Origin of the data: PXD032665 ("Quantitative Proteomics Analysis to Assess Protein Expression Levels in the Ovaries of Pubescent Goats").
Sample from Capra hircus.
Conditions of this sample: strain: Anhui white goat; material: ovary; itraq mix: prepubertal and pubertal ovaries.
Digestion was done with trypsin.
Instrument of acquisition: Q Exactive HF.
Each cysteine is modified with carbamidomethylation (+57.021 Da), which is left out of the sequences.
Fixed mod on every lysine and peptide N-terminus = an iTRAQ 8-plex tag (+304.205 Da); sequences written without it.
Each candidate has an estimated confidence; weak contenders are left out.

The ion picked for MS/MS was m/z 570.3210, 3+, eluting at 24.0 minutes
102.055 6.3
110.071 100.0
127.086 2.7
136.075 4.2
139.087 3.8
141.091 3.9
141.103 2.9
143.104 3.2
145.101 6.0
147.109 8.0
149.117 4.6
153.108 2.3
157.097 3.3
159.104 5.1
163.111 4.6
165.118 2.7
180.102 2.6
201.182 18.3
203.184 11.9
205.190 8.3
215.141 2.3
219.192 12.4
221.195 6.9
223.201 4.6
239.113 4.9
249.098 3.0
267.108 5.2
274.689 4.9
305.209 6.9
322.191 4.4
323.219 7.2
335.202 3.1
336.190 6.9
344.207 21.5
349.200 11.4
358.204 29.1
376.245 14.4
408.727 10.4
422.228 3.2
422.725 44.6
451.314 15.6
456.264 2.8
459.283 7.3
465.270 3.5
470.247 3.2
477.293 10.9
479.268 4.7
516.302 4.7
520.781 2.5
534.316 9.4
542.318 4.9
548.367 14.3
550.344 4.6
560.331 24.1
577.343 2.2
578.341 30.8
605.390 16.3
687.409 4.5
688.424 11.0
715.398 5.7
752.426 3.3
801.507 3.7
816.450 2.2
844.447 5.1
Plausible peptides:
1. ATTHEIM[+15.9949]GPK - very high, 99%
Modified residues: oxidation on M7
Molecular formula: C60[13C]14H125N19[15N]2O22S
Calculated monoisotopic mass: 1707.9439 Da
Backbone bonds with an ion: 9 of 9
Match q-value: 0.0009
Order not fixed by the main ion series: none
Peak identities: 451.314: y1+ +K | 548.367: y2+ +P | 274.689: y2++ | 605.390: y3+ +G | 752.426: y4+ +M[+15.9949] | 376.245: b1+ +A | 477.293: b2+ +T | 578.341: b3+ +T | 715.398: b4+ +H | 358.204: b4++ | 844.447: b5+ +E | 422.725: b5++ | 479.268: b6++ +I | 688.424: y4-CH4SO+ | 801.507: y5-CH4SO+ | 459.283: b2-H2O+ | 560.331: b3-H2O+ | 349.200: b4-H2O++ | 550.344: a3+ | 687.409: a4+ | 816.450: a5+ | 239.113: internal TH | 249.098: internal HE-H2O | 267.108: internal HE | 102.055: immonium E | 110.071: immonium H | 305.209: whole tag